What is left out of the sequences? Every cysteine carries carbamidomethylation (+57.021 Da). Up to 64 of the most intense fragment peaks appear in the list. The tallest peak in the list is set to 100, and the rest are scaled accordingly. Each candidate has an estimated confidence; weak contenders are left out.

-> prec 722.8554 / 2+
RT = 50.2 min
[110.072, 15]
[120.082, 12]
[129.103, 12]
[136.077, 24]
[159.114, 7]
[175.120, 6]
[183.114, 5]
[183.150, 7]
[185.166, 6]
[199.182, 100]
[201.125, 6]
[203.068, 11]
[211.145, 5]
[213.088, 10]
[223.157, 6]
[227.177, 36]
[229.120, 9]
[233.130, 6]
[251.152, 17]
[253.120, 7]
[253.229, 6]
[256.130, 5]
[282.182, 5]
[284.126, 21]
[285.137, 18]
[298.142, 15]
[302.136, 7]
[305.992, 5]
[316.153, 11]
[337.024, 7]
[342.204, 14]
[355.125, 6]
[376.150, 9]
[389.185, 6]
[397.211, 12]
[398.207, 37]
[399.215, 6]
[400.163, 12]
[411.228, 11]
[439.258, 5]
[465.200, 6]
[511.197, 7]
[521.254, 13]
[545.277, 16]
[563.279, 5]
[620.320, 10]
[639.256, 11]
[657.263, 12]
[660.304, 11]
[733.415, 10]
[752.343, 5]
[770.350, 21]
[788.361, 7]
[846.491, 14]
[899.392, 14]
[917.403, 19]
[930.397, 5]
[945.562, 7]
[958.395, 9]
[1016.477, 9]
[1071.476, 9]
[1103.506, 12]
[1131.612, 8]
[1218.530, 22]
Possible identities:
1. LLDSVEQDFHLE, 0.99
Elemental formula: C64H97N15O23
Precursor mass error: +5.6 ppm
Backbone bonds with an ion: 8 of 11
From protein: Twinfilin-2 (TWF2, Q6IBS0)
Residues: 279-290
Measured neutral mass: 1443.696 Da
Residues the ladder does not order: H10-E12
Peak annotations:
110.072: imm. H
120.082: imm. F
199.182: a2
201.125: internal LD-CO
203.068: internal DS
223.157: internal HL-CO
227.177: b2
229.120: internal LD
251.152: internal HL
284.126: internal DSV-H2O
285.137: internal FH
298.142: internal LDS-H2O
302.136: internal DSV
316.153: internal LDS
342.204: b3
398.207: y3
400.163: internal DFH
411.228: b4-H2O
545.277: y4
660.304: y5
770.350: y6-H2O
788.361: y6
899.392: y7-H2O
917.403: y7
1016.477: y8
1103.506: y9
1218.530: y10

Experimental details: The specimen is from Homo sapiens. Fragmentation was carried out by HCD.